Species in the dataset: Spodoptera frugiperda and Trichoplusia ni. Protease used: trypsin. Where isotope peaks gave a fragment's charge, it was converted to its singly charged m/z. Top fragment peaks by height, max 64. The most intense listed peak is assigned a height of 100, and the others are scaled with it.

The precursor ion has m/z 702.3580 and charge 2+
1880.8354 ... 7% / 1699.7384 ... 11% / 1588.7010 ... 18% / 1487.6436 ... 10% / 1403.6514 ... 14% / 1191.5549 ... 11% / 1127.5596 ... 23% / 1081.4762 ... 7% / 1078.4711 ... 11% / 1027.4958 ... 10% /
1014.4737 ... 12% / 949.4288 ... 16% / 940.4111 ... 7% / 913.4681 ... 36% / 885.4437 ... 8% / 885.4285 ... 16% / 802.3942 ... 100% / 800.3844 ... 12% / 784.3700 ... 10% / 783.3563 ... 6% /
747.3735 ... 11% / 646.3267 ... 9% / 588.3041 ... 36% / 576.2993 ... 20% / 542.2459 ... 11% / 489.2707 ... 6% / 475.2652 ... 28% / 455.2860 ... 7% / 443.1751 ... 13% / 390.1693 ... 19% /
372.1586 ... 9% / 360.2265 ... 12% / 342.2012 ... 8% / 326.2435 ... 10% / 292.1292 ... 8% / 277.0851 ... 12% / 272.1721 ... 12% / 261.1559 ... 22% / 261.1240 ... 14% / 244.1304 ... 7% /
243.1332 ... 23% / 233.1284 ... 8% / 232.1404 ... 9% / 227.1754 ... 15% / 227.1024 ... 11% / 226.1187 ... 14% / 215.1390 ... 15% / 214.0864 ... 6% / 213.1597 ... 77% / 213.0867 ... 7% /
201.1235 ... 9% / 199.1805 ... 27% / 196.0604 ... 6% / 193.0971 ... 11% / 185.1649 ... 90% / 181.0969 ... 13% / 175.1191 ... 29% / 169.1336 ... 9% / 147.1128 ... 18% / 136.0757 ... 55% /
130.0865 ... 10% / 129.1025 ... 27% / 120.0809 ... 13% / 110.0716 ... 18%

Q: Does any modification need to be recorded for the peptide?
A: Yes. To be listed: oxidation on M5.

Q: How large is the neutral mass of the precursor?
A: Take the m/z, subtract 1.00728, multiply what remains by 2, and you get 1402.701 Da.

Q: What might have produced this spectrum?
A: LVLEM[Oxidation]PESEVNK
Match probability: 99%

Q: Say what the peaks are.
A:
y1-H2O+	129.1025
y1-NH3+	130.0865
y1+	147.1128
a2+	185.1649
b2+	213.1597
y2-NH3+	244.1304
y2+	261.1559
b3+	326.2435
int. VLE	342.2012
y3+	360.2265
int. LEM[Oxidation]-H2O	372.1586
int. LEM[Oxidation]	390.1693
int. PESE	443.1751
b4+	455.2860
y4+	489.2707
int. PESEV	542.2459
y5+	576.2993
y7+	802.3942
y8-CH4SO+	885.4285
y8+	949.4288
y9-CH4SO+	1014.4737
y9+	1078.4711
y10-CH4SO+	1127.5596
y10+	1191.5549

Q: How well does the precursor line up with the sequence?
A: The calculated m/z is 702.3580, so the error is 0.0 ppm.

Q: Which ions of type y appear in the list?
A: y1, y2, y3, y4, y5, y7, y8, y9 and y10.